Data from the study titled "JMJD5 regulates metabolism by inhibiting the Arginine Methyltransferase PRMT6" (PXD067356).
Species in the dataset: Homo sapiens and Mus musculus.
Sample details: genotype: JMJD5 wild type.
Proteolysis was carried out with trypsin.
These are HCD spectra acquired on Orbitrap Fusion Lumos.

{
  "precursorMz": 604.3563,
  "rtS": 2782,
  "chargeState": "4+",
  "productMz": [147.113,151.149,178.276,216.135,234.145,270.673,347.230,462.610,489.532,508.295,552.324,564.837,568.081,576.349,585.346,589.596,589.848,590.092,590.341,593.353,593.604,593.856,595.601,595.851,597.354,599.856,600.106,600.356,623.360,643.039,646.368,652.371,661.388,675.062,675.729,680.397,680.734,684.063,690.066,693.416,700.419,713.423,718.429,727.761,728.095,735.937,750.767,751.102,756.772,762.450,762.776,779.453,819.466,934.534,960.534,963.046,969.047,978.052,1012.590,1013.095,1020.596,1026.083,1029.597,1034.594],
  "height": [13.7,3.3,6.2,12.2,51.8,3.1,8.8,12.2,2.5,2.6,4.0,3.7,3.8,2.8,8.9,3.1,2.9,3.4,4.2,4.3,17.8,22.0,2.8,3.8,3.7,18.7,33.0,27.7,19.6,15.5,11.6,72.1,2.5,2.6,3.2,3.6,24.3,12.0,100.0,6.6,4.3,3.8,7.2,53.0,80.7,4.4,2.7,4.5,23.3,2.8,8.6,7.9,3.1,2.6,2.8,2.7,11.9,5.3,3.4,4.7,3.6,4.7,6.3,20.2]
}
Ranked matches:
  (carb)-ARIRGLFSAITRPTAVNSLISK (0.70)
  another sequence or form (0.30)
Marked peaks:
y1: 147.113
y2-H2O: 216.135
y2: 234.145
b4++: 270.673
y3: 347.230
b12+++: 462.610
b9++: 508.295
b15+++: 552.324
b10++: 564.837
b16+++: 585.346
y11++: 593.353
b5: 597.354
precursor-H2O++++: 599.856
precursor-NH3++++: 600.106
precursor-NH3++++ isotope: 600.356
b17+++: 623.360
b18+++: 652.371
y6: 661.388
b19+++: 690.066
b12++: 693.416
y13++: 700.419
b20+++: 727.761
b20+++ isotope: 728.095
y14++: 735.937
b21+++: 756.772
y15++: 779.453
b15-NH3++: 819.466
b17++: 934.534
b18-H2O++: 969.047
b18++: 978.052
b19-NH3++: 1026.083
y10: 1029.597
b19++: 1034.594